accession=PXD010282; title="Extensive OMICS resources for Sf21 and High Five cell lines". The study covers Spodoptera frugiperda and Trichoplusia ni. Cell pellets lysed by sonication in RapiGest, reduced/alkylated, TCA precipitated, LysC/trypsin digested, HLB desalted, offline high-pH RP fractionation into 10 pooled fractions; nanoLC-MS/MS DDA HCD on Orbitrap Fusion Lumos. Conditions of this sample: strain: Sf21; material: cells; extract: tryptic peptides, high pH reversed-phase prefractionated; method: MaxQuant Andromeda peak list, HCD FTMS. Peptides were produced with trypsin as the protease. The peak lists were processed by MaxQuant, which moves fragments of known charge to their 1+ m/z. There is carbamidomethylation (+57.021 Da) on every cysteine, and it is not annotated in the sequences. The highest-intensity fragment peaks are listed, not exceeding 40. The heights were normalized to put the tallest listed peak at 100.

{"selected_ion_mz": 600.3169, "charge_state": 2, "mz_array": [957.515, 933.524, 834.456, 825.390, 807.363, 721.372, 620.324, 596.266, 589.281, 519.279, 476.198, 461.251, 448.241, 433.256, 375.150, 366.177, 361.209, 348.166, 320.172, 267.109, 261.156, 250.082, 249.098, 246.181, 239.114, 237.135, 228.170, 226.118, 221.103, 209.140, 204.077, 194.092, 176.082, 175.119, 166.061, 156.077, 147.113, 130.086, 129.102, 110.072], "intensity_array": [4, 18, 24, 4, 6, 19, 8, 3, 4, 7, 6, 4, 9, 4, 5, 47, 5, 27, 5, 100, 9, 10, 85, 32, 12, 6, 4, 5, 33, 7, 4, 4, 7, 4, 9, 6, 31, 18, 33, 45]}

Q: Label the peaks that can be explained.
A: y1 at 147.113 | y2 at 246.181 | y3 at 361.209 | y4 at 448.241 | y5 at 519.279 | y6 at 620.324 | y7 at 721.372 | y8 at 834.456 | y9 at 933.524 | b2 at 267.109 | b3 at 366.177 | y1-H2O at 129.102 | y1-NH3 at 130.086 | y2-H2O at 228.170 | b2-H2O at 249.098 | b3-H2O at 348.166 | b4-H2O at 461.251 | a2 at 239.114 | internal HV-CO at 209.140 | internal HV at 237.135 | internal TASD at 375.150 | Imm-H at 110.072

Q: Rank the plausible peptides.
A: EHVITTASDVK
Confidence: 99%

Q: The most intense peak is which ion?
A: What appears at m/z 267.109 is b2, namely the first 2 residues (EH), charge 1+.

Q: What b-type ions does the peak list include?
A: b2 and b3.

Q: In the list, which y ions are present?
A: y1, y2, y3, y4, y5, y6, y7, y8 and y9.